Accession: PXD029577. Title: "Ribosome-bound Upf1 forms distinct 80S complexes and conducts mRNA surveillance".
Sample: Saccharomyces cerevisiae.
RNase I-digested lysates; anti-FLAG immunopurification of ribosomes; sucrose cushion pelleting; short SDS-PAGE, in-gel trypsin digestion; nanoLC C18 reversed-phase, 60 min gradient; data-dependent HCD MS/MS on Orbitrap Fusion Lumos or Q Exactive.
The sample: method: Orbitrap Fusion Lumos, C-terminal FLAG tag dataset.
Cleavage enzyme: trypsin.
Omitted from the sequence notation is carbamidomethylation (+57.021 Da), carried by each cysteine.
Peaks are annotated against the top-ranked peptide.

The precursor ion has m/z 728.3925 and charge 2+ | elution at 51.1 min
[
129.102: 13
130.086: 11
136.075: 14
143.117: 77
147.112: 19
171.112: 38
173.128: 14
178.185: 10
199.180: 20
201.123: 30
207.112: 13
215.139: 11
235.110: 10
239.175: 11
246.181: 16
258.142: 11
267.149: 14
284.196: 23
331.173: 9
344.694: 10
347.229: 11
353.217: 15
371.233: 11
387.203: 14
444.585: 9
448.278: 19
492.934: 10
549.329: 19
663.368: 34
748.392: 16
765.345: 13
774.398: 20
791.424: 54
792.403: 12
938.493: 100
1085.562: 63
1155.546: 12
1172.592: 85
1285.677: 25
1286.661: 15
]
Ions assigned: 129.10 -> y1-H2O; 130.09 -> y1-NH3; 143.12 -> a2; 147.11 -> y1; 171.11 -> b2; 173.13 -> LS-CO internal; 201.12 -> LS internal; 246.18 -> y2; 284.20 -> b3; 347.23 -> y3; 353.22 -> b4-H2O; 448.28 -> y4; 549.33 -> y5; 663.37 -> y6; 774.40 -> y7-NH3; 791.42 -> y7; 938.49 -> y8; 1085.56 -> y9; 1172.59 -> y10; 1285.68 -> y11
Suggested sequence: GILSFFQNTTTVK, very high
Modifications: none; Formula: C67H106N16O20; Calculated mass: 1454.7769 Da; Precursor error: -4.5 ppm; Matched intensity: 74%; Cleavages seen: 11 of 12; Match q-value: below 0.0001; Measured neutral mass: 1454.770 Da; Order taken from the database: G1-I2